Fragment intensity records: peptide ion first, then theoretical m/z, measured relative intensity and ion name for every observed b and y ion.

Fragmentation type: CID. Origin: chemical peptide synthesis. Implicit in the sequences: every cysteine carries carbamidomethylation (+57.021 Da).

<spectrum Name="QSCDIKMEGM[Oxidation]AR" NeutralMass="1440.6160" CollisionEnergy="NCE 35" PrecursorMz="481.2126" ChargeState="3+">
<mass_to_charge>355.6516 419.6991 450.2129 476.2411 491.1555 533.7546 579.2555 613.7700 657.2859 710.2960</mass_to_charge>
<abundance>147 1000 294 588 88 353 206 177 59 353</abundance>
<assignment>"y(6)^2" "y(7)^2" "y(4)" "y(8)^2" "b(4)" "y(9)^2" "y(5)" "y(10)^2" "y(11)^2" "y(6)"</assignment>
</spectrum>

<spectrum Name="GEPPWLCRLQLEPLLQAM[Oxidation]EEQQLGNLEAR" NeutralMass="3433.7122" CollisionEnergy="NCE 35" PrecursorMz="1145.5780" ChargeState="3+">
<mass_to_charge>375.1987 488.2827 602.3256 659.3471 680.3402 740.3743 752.8566 772.4312 816.8859 845.4427 873.4280 900.4897 901.9847 966.0140 978.4964 996.4720 1001.5326 1028.5483 1043.0177 1075.0503 1099.5597 1109.5560 1157.5909 1204.0929 1237.6146 1268.1222 1286.6335 1298.1816 1332.1515 1350.6987 1378.1969 1388.6935 1417.2042 1433.6689 1434.7389 1474.2257 1479.7413 1504.7061 1530.7677 1576.3049 1576.7941 1595.2891 1630.8076 1632.7646 1689.8782 1745.8486 1802.9622</mass_to_charge>
<abundance>111 111 111 722 56 167 56 500 111 111 167 333 278 389 1000 56 389 333 278 167 111 167 167 111 167 111 222 111 500 278 111 333 111 222 222 278 722 333 333 56 222 278 56 222 56 111 111</abundance>
<assignment>"y(3)" "y(4)" "y(5)" "y(6)" "b(6)" "b(12)^2" "y(13)^2" "y(7)" "y(14)^2" "b(14)^2" "y(15)^2" "y(8)" "b(15)^2" "b(16)^2" "y(17)^2" "b(8)" "b(17)^2" "y(9)" "y(18)^2" "b(18)^2" "y(19)^2" "b(9)" "y(10)" "b(20)^2" "b(10)" "b(21)^2" "y(11)" "y(22)^2" "b(22)^2" "b(11)" "y(23)^2" "b(23)^2" "b(24)^2" "y(12)" "y(24)^2" "b(25)^2" "b(12)" "y(13)" "b(26)^2" "y(26)^2" "b(13)" "b(27)^2" "b(28)^2" "y(14)" "b(14)" "y(15)" "b(15)"</assignment>
</spectrum>

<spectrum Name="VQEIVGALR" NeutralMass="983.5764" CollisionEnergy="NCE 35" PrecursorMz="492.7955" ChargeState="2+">
<mass_to_charge>175.1190 228.1343 258.1686 288.2030 357.1768 359.2401 416.2616 443.2613 470.2609 515.3300 569.3293 626.3508 628.4141 697.3879 757.4567 810.4720</mass_to_charge>
<abundance>20 350 20 50 190 40 370 90 180 360 150 20 260 30 1000 20</abundance>
<assignment>"y(1)" "b(2)" "y(5)^2" "y(2)" "b(3)" "y(3)" "y(4)" "y(8)^2" "b(4)" "y(5)" "b(5)" "b(6)" "y(6)" "b(7)" "y(7)" "b(8)"</assignment>
</spectrum>

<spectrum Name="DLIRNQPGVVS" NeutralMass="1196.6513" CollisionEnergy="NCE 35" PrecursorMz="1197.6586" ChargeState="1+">
<mass_to_charge>458.2609 498.3035 612.3464 740.4050 856.4636 894.4792 969.5476 993.5476 1082.6317 1092.6160</mass_to_charge>
<abundance>30 40 40 90 30 20 40 60 1000 330</abundance>
<assignment>"y(5)" "b(4)" "b(5)" "b(6)" "y(8)" "b(8)" "y(9)" "b(9)" "y(10)" "b(10)"</assignment>
</spectrum>

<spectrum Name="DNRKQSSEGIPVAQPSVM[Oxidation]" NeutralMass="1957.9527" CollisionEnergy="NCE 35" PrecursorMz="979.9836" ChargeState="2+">
<mass_to_charge>449.2065 514.2732 577.2650 642.3318 648.3021 729.3638 747.3705 755.8840 804.4105 816.3959 844.4233 847.9265 865.4487 897.4607 922.4702 945.4385 957.5074 1002.4599 1014.5289 1115.5439 1212.5967 1230.6035 1311.6652 1317.6355 1382.7023 1510.7609</mass_to_charge>
<abundance>390 10 40 20 30 20 20 70 20 20 630 50 30 210 220 110 20 30 30 1000 10 10 200 20 170 470</abundance>
<assignment>"y(4)" "b(4)" "y(5)" "b(5)" "y(6)" "b(6)" "y(7)" "b(14)^2" "b(15)^2" "b(7)" "y(8)" "b(16)^2" "y(16)^2" "b(17)^2" "y(17)^2" "b(8)" "y(9)" "b(9)" "y(10)" "b(10)" "b(11)" "y(12)" "b(12)" "y(13)" "b(13)" "b(14)"</assignment>
</spectrum>

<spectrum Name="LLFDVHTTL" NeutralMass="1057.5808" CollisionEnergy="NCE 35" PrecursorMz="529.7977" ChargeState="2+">
<mass_to_charge>227.1754 233.1496 374.2438 416.7136 464.2504 471.2562 473.2556 489.2708 570.3246 588.3392 685.3515 725.3981 826.4457 832.4199 927.4935 945.5040</mass_to_charge>
<abundance>310 30 40 90 170 70 50 40 70 30 150 20 20 1000 60 40</abundance>
<assignment>"b(2)" "y(2)" "b(3)" "y(7)^2" "b(8)^2" "y(4)" "y(8)^2" "b(4)" "y(5)" "b(5)" "y(6)" "b(6)" "b(7)" "y(7)" "b(8)" "y(8)"</assignment>
</spectrum>

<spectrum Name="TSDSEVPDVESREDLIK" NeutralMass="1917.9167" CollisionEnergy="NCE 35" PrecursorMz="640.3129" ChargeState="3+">
<mass_to_charge>189.0870 304.1139 373.2809 391.1460 430.7455 520.1885 544.8010 602.3144 650.8408 651.7941 700.3750 764.8963 808.4123 865.9258 909.4418</mass_to_charge>
<abundance>34 45 34 34 34 56 146 22 427 371 641 202 337 1000 157</abundance>
<assignment>"b(2)" "b(3)" "y(3)" "b(4)" "y(7)^2" "b(5)" "y(9)^2" "y(10)^2" "y(11)^2" "b(12)^2" "y(12)^2" "y(13)^2" "y(14)^2" "y(15)^2" "y(16)^2"</assignment>
</spectrum>

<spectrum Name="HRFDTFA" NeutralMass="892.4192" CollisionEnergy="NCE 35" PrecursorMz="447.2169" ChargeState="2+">
<mass_to_charge>237.1234 278.6350 294.1673 329.1588 338.1711 378.6874 402.6930 441.2357 556.2626 600.2664 657.3104 756.3675 804.3787</mass_to_charge>
<abundance>110 90 90 170 40 10 1000 20 250 30 310 40 90</abundance>
<assignment>"y(2)" "b(4)^2" "b(2)" "b(5)^2" "y(3)" "y(6)^2" "b(6)^2" "b(3)" "b(4)" "y(5)" "b(5)" "y(6)" "b(6)"</assignment>
</spectrum>

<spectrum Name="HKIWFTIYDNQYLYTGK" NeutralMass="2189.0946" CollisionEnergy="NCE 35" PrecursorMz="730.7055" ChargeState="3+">
<mass_to_charge>266.1612 283.1659 305.1819 356.7001 372.7000 379.2452 407.2239 463.7660 468.2453 493.7507 545.2977 551.2642 565.3245 581.3293 602.8111 632.7958 659.8326 689.3379 712.3929 723.8619 739.8618 744.3926 805.3936 813.4406 861.9355 872.4512 906.4356 926.5247 943.4672 962.9776 986.4942 993.9911 1022.5018 1027.0251 1089.5880 1101.5211 1204.6150 1264.5845 1318.6578 1377.6685 1478.7162</mass_to_charge>
<abundance>70 20 360 50 30 70 50 510 900 90 270 30 80 480 760 620 240 80 260 210 30 820 430 220 1000 240 80 500 960 20 520 580 140 20 50 700 70 670 30 40 20</abundance>
<assignment>"b(2)" "b(4)^2" "y(3)" "b(5)^2" "y(6)^2" "b(3)" "b(6)^2" "b(7)^2" "y(4)" "y(8)^2" "b(8)^2" "y(9)^2" "b(4)" "y(5)" "b(9)^2" "y(10)^2" "b(10)^2" "y(11)^2" "b(5)" "b(11)^2" "y(12)^2" "y(6)" "b(12)^2" "b(6)" "b(13)^2" "y(7)" "y(14)^2" "b(7)" "b(14)^2" "y(15)^2" "y(8)" "b(15)^2" "b(16)^2" "y(16)^2" "b(8)" "y(9)" "b(9)" "y(10)" "b(10)" "y(11)" "y(12)"</assignment>
</spectrum>